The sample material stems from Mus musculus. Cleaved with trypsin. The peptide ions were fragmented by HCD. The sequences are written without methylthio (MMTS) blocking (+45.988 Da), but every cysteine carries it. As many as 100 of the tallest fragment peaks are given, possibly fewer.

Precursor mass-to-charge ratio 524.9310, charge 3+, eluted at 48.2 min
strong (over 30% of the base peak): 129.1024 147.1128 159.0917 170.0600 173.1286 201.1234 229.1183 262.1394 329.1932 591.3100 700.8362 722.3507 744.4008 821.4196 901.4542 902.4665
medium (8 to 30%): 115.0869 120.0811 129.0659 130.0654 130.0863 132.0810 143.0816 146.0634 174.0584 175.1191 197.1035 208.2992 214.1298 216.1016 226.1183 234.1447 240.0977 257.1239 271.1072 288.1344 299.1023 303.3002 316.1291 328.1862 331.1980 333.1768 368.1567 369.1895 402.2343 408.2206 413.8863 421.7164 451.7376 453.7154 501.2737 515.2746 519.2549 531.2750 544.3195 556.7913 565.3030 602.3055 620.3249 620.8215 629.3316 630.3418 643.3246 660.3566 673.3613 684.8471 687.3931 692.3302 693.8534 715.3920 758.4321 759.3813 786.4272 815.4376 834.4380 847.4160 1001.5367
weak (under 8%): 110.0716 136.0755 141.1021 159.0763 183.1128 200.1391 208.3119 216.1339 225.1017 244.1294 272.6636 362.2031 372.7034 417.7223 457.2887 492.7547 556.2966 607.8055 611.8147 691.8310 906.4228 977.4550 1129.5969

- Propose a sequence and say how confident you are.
  WEQQVSAAESKPGR
Estimated confidence: 0.99

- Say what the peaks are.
  159.0917 is immonium W, 175.1191 is y1, 214.1298 is y2-H2O, 272.6636 is y5(2+), 288.1344 is a2, 316.1291 is b2, 329.1932 is y3, 372.7034 is y7(2+), 408.2206 is y8(2+), 451.7376 is y9(2+), 457.2887 is y4, 492.7547 is y10-NH3(2+), 501.2737 is y10(2+), 519.2549 is p-NH3(3+), 544.3195 is y5, 556.2966 is y11-H2O(2+), 556.7913 is y11-NH3(2+), 565.3030 is y11(2+), 620.3249 is y12-H2O(2+), 620.8215 is y12-NH3(2+), 629.3316 is y12(2+), 673.3613 is y6, 684.8471 is y13-H2O(2+), 693.8534 is y13(2+), 744.4008 is y7, 815.4376 is y8, 902.4665 is y9, 1001.5367 is y10, 1129.5969 is y11
Probable second peptide in the scan: AAM[Oxidation]EVEAPSK (2+, m/z 524.75): 143.0816 is b2, 147.1128 is y1, 234.1447 is y2, 331.1980 is y3, 402.2343 is y4, 531.2750 is y5, 630.3418 is y6, 906.4228 is y8, 977.4550 is y9